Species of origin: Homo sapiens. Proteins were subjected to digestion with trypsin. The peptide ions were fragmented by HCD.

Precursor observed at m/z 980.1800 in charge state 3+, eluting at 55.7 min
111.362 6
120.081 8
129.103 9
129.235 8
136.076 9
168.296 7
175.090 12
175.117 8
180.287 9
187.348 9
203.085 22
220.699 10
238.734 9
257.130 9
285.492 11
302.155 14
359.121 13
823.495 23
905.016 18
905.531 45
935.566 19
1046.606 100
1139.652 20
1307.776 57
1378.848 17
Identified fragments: y1 +R (175.12) | y9 (935.57) | y12 +PFK (1307.78) | y16 2+ (823.50) | y17 2+ +Y (905.02) | y20 2+ +PSV (1046.61) | y21 2+ +W (1139.65) | b2 +MA (203.09) | b3 +V (302.16) | a2 (175.09) | Imm-F (120.08) | Imm-Y (136.08)
Peptide candidates: {"MAVDQ(+0.98)DWPSVYPVAAPFKPSAVPLPVR": "tentative, 60%", "MAVDQDWPSVYPVAAPFKPSAVPLPVR picked at isotope +1": "speculative, 30%"}
The 1 Da shift has two readings: isotope or deamidation.